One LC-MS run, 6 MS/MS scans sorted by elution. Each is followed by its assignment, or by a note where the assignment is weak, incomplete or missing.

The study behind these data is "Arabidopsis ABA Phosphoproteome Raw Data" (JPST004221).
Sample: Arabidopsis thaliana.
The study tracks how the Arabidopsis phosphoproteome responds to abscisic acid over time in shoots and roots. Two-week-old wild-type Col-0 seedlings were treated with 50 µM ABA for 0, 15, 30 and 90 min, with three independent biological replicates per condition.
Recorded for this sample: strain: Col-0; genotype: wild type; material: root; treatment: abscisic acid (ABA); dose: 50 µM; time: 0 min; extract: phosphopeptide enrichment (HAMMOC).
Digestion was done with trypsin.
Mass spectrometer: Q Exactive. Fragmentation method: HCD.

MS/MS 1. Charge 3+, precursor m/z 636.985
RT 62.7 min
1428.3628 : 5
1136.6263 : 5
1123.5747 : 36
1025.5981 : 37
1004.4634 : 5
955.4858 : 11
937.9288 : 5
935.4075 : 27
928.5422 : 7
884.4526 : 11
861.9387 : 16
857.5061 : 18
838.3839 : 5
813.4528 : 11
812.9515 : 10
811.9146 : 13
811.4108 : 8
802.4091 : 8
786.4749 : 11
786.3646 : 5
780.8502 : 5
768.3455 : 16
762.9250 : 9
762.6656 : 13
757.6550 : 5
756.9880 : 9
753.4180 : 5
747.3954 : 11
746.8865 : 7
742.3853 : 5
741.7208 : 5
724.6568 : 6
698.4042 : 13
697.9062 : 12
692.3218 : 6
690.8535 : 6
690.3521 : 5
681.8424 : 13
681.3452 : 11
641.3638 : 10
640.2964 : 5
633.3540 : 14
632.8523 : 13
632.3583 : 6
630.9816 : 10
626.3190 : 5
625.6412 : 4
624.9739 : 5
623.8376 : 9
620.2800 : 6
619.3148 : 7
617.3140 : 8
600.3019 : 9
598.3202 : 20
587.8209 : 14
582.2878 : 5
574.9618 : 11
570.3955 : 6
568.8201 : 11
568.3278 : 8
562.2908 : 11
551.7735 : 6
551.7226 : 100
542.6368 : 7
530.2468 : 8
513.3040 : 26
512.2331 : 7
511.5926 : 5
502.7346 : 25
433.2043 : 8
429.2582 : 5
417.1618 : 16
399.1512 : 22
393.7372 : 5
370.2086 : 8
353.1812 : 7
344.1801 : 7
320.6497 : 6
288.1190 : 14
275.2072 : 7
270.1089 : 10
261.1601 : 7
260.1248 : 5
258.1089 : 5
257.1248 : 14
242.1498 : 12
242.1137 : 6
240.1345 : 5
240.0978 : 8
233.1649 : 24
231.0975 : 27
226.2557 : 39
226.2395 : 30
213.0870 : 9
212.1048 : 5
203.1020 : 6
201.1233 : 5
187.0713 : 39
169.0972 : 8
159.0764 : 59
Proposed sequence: DATEIQQPAATDIS(ph)IKK, probability 90%; alternatively DATEIQQPAAT(ph)DISIKK, probability 5%
Ion assignments, assuming the first: y2 +KK at 275.2072, y7 at 884.4526, y8 +A at 955.4858, y10 +PA at 1123.5747, y10^2 at 562.2908, y11^2 +Q at 626.3190, y12^2 +Q at 690.3521, y13^2 +I at 746.8865, y14^2 +E at 811.4108, y15^2 +T at 861.9387, y15^3 at 574.9618, b2 +DA at 187.0713, b3 +T at 288.1190, b4 +E at 417.1618, b5 +I at 530.2468, b7 +QQ at 786.3646, y5-H3PO4 at 570.3955, y7-H3PO4 at 786.4749, y7-H3PO4^2 at 393.7372, y8-H3PO4 at 857.5061, y8-H3PO4^2 at 429.2582, y9-H3PO4 at 928.5422, y10-H3PO4 at 1025.5981, y10-H3PO4^2 at 513.3040, y11-H2O^2 at 617.3140, y12-H3PO4^2 at 641.3638, y12-H2O^2 at 681.3452, y12-NH3^2 at 681.8424, y13-H3PO4^2 at 697.9062, y14-H2O^2 at 802.4091, y15-H3PO4^2 at 812.9515, b3-H2O at 270.1089, b4-H2O at 399.1512, b5-H2O at 512.2331, b6-H2O at 640.2964, b7-H2O at 768.3455, a2 at 159.0764, a3 at 260.1248, p-H2O^3 at 630.9816, internal PA at 169.0972, internal TE-CO at 203.1020, internal TE-H2O at 213.0870, internal TE at 231.0975, internal PAA at 240.1345, internal IQ at 242.1498, internal QQ at 257.1248, internal TEI at 344.1801, internal IQQ at 370.2086, y12^2 iso1 at 690.8535, y13-H3PO4^2 iso1 at 698.4042, y14^2 iso1 at 811.9146, y15-H3PO4^2 iso1 at 813.4528

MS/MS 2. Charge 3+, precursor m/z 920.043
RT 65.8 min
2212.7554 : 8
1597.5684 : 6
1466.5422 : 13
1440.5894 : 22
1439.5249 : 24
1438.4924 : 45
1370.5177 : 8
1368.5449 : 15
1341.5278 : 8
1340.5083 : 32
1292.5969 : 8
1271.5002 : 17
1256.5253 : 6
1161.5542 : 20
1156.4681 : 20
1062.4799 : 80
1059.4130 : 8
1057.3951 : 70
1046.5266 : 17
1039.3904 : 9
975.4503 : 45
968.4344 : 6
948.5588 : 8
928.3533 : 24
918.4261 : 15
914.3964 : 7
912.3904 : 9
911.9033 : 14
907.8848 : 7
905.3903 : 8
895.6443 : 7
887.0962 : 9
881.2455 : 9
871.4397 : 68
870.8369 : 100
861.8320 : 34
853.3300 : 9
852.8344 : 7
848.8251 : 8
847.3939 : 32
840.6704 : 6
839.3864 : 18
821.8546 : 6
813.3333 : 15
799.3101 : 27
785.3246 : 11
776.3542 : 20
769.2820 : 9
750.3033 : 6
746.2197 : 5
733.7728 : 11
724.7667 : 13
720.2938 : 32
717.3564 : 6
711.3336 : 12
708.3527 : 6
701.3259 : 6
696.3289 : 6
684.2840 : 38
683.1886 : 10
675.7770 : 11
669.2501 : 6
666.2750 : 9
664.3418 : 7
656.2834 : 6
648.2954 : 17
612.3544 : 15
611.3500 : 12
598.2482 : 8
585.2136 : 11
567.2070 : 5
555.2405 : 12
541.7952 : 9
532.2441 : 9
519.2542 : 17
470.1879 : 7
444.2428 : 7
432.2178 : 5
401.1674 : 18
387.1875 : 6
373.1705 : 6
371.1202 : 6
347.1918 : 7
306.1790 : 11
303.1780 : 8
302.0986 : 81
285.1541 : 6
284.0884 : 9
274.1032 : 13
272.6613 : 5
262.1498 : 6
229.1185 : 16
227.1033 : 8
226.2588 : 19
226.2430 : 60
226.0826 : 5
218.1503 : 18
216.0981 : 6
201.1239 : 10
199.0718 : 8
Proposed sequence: NPEEQLQES(ph)DSEMVSGAAQESEQR, probability 70%; alternatively NPEEQLQESDS(ph)EMVSGAAQESEQR, probability 30%
Ion assignments, assuming the first: y2 +QR at 303.1780, y3 +E at 432.2178, y4 +S at 519.2542, y5 +E at 648.2954, y6 +Q at 776.3542, y7 +A at 847.3939, y8 +A at 918.4261, y9 +G at 975.4503, y10 +S at 1062.4799, y11 +V at 1161.5542, y12 +M at 1292.5969, b4 at 470.1879, b5 +Q at 598.2482, b6 +L at 711.3336, b7 +Q at 839.3864, b8 +E at 968.4344, b12 at 1466.5422, b13 +M at 1597.5684, b12-H3PO4 at 1368.5449, internal SGA at 216.0981

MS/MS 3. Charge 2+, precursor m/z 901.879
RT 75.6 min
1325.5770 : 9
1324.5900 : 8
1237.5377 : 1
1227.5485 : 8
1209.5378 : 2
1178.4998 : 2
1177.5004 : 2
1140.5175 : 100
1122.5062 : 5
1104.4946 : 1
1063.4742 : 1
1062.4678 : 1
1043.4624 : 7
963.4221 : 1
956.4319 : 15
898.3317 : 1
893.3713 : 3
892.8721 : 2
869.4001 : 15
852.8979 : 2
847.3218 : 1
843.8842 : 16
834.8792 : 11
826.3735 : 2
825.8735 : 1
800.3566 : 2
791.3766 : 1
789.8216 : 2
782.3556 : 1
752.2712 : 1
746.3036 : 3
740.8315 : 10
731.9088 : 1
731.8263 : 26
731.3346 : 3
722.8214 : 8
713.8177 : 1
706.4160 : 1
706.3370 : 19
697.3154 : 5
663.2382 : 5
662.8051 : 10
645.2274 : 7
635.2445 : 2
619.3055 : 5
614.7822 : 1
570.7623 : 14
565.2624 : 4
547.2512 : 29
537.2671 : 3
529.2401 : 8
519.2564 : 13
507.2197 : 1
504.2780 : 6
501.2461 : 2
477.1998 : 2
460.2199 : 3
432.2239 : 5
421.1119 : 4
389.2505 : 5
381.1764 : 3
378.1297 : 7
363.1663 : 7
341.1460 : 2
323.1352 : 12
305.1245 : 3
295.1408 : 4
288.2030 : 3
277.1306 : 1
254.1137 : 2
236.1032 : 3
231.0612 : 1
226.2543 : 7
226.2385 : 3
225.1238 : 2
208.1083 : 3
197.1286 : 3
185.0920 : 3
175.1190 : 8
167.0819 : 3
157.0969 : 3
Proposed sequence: (pyro)-QISS(ph)PSPSSYSDDTLR, probability 99%
Ion assignments: y1 +R at 175.1190, y2 +L at 288.2030, y3 +T at 389.2505, y4 +D at 504.2780, y5 +D at 619.3055, y6 +S at 706.3370, y7 +Y at 869.4001, y8 +S at 956.4319, y9 +S at 1043.4624, y10 +P at 1140.5175, y10^2 at 570.7623, y11 +S at 1227.5485, y12 +P at 1324.5900, y12^2 at 662.8051, y13^2 +S(ph) at 746.3036, y14^2 +S at 789.8216, b2 +(pyro)-QI at 225.1238, b6 at 663.2382, b8 +PS at 847.3218, y10-H2O at 1122.5062, y11-H2O at 1209.5378, y13-H3PO4^2 at 697.3154, y14-H3PO4^2 at 740.8315, b4-H3PO4 at 381.1764, b6-H3PO4 at 565.2624, b6-H2O at 645.2274, a2 at 197.1286, a6 at 635.2445, p-H2O^2 at 892.8721, p-NH3^2 at 893.3713, internal PS-CO at 157.0969, internal PS-H2O at 167.0819, internal PS at 185.0920, internal DD at 231.0612

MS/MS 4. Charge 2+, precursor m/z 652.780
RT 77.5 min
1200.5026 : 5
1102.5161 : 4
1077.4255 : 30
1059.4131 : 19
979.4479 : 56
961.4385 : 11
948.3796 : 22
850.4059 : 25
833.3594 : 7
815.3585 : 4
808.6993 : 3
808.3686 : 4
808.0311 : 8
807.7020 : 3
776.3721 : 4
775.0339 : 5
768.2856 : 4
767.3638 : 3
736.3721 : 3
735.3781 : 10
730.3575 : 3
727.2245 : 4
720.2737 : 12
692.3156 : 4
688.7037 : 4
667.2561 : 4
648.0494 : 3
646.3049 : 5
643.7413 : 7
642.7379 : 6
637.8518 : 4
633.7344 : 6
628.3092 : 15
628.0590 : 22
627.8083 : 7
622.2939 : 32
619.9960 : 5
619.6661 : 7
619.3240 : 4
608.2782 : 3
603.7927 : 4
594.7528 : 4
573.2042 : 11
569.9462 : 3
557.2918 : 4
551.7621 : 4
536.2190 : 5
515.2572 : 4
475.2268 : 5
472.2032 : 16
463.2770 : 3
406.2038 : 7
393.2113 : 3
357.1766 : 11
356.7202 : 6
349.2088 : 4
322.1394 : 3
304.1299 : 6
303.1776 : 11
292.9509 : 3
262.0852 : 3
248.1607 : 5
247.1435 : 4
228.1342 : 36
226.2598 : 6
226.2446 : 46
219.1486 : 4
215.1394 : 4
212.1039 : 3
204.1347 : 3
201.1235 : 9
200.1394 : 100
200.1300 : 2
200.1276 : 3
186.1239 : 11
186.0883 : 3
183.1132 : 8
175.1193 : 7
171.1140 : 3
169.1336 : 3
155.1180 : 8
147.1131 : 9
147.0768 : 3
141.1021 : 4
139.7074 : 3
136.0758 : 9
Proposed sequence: NIEDIFS(ph)SGSR, probability 95%
Ion assignments: y1 +R at 175.1193, y4 +SGS at 406.2038, y5 +S(ph) at 573.2042, y6 +F at 720.2737, y7 +I at 833.3594, y8 +D at 948.3796, y9 +E at 1077.4255, b2 +NI at 228.1342, b3 +E at 357.1766, b4 +D at 472.2032, y5-H3PO4 at 475.2268, y6-H3PO4 at 622.2939, y7-H3PO4 at 735.3781, y8-H3PO4 at 850.4059, y9-H3PO4 at 979.4479, y9-H2O at 1059.4131, a2 at 200.1394, p-H3PO4^2 at 603.7927

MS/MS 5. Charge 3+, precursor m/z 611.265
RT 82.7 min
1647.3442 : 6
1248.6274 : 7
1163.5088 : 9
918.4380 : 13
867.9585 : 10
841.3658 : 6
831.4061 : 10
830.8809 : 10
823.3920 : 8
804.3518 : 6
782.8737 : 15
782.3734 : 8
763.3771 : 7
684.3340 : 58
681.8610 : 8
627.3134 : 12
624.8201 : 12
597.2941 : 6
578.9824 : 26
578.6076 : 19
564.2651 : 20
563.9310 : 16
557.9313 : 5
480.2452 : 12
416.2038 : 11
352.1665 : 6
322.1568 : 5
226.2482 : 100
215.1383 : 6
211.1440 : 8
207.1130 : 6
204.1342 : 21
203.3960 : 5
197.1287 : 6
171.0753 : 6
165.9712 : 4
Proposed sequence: TS(ph)SSKVDESFGFFEGK, probability 65%; alternatively T(ph)SSSKVDESFGFFEGK, probability 20%; alternatively another sequence or form, probability 15%
Ion assignments, assuming the first: y2 +GK at 204.1342, y4 +FE at 480.2452, y5 +F at 627.3134, y6 +G at 684.3340, y7 +F at 831.4061, y7^2 at 416.2038, y8 +S at 918.4380, y14^2 at 782.3734, b2-H3PO4 at 171.0753, p-H3PO4^3 at 578.6076, internal FGF at 352.1665

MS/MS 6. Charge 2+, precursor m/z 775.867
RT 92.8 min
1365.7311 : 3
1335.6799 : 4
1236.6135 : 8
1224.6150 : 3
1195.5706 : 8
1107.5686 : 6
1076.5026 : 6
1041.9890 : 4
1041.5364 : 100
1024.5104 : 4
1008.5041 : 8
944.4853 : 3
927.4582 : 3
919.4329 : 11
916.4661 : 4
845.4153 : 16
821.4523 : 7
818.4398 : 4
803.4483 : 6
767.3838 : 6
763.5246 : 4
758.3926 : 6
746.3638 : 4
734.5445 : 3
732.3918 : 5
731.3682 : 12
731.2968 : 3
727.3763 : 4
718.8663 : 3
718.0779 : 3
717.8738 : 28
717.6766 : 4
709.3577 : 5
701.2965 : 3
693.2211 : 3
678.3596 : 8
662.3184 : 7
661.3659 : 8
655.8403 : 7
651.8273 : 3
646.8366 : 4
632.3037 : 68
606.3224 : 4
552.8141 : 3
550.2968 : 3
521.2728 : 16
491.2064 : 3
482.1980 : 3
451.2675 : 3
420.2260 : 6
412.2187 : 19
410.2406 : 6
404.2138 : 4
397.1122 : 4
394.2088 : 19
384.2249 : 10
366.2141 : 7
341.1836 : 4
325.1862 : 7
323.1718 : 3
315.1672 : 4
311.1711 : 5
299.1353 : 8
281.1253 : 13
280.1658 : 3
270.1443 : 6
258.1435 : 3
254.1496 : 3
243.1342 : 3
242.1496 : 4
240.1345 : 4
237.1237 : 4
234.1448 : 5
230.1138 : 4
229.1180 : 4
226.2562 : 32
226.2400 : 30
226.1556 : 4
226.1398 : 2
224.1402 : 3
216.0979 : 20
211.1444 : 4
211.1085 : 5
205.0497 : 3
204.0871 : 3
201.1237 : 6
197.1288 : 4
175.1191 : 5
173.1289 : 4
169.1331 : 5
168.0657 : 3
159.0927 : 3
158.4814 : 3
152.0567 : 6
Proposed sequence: AASS(ph)LPVNVPDWSK, probability 95%; alternatively AAS(ph)SLPVNVPDWSK, probability 5%
Ion assignments, assuming the first: y2 +SK at 234.1448, y3 +W at 420.2260, y5 +PD at 632.3037, y6 +V at 731.3682, y7 +N at 845.4153, y8 +V at 944.4853, y9 +P at 1041.5364, y9^2 at 521.2728, b3 +AAS at 230.1138, b4 +S(ph) at 397.1122, b9 at 919.4329, y8-NH3 at 927.4582, y9-NH3 at 1024.5104, y12-H3PO4^2 at 655.8403, b4-H3PO4 at 299.1353, b5-H3PO4 at 412.2187, b9-H3PO4 at 821.4523, internal PVN at 311.1711, internal PVNV at 410.2406, immonium W at 159.0927